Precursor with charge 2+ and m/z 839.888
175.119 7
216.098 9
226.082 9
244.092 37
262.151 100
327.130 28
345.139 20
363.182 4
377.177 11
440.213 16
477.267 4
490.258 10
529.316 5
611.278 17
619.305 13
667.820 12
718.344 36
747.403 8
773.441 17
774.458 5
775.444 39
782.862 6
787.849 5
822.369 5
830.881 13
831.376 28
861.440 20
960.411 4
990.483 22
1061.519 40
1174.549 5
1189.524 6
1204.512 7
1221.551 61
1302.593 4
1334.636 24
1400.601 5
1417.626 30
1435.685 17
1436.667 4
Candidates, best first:
* NETLC(cam)AENKEIDSR, secure
Elemental formula: C66H111N21O28S
Share of listed intensity explained: 86%
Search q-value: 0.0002
Measured neutral mass: 1677.761 Da
Residues whose order the peaks leave open: none
Annotated peaks:
175.119 7 y1
216.098 9 a2
226.082 9 b2-18
244.092 37 b2
262.151 100 y2
327.130 28 b3-18
345.139 20 b3
363.182 4 ?
377.177 11 y3
440.213 16 b4-18
477.267 4 ?
490.258 10 y4
529.316 5 ?
611.278 17 y10^2
619.305 13 y5
667.820 12 y11^2
718.344 36 y12^2
747.403 8 y6
773.441 17 ?
774.458 5 ?
775.444 39 ?
782.862 6 y13^2
787.849 5 ?
822.369 5 ?
830.881 13 precursor-18^2
831.376 28 precursor-17^2
861.440 20 y7
960.411 4 ?
990.483 22 y8
1061.519 40 y9
1174.549 5 ?
1189.524 6 b10
1204.512 7 y10-17
1221.551 61 y10
1302.593 4 b11
1334.636 24 y11
1400.601 5 b12-17
1417.626 30 b12
1435.685 17 y12
1436.667 4 ?

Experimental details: Digest: trypsin. Fragmentation = HCD.